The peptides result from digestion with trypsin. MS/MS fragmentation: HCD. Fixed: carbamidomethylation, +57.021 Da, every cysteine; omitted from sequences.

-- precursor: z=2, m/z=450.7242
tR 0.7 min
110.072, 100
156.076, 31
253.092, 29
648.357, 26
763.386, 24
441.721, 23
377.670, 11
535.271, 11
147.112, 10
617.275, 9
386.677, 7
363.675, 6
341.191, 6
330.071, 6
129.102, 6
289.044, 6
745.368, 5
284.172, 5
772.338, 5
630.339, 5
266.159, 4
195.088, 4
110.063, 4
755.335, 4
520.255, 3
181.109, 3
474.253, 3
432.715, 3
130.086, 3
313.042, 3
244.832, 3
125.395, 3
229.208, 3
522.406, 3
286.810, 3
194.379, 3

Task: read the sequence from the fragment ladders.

In neutral form, the 2+ precursor at m/z 450.7242 has a mass of 899.434 Da.

In the y series, reading runs from the C-terminus and begins at water plus a proton (19.018):
y1 147.112: +128.094 = K
y2 284.172: +137.060 = H
y3 341.191: +57.019 = G
y5 535.271: +194.080 = a gap consistent with G + H
y6 648.357: +113.086 = L/I
y7 763.386: +115.029 = perhaps D
Mass difference, last y ion to MH+: 137.06 = H

b fragments, read from the N-terminus, starting with one proton (1.007):
b2 253.092: +252.085 = a gap consistent with D + H
b(n) 617.275: +364.183 = an unread stretch
What remains between the final b ion and the whole peptide (MH+, less water)? 265.16 = a gap consistent with H + K

Together the steps give H(115.029 Da)L(194.080 Da)GHK, with each open stretch written as its mass. L stands for leucine or isoleucine, which have the same mass.

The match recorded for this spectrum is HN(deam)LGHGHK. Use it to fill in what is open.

N(deam) weighs 115.027, for the gap of 115.029.
GH weighs 194.080, for the gap of 194.080.
The peptide's calculated mass is 899.436 Da.

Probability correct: 0.99
What each peak is: imm(H) (110.07); y(1)-H2O (129.10); y(1)-NH3 (130.09); y(1) (147.11); int. GH (195.09); b(2) (253.09); y(2)-H2O (266.16); y(2) (284.17); y(3) (341.19); b(7)++ (377.67); precursor-H2O++ (441.72); y(5) (535.27); b(6) (617.28); y(6) (648.36); y(7) (763.39)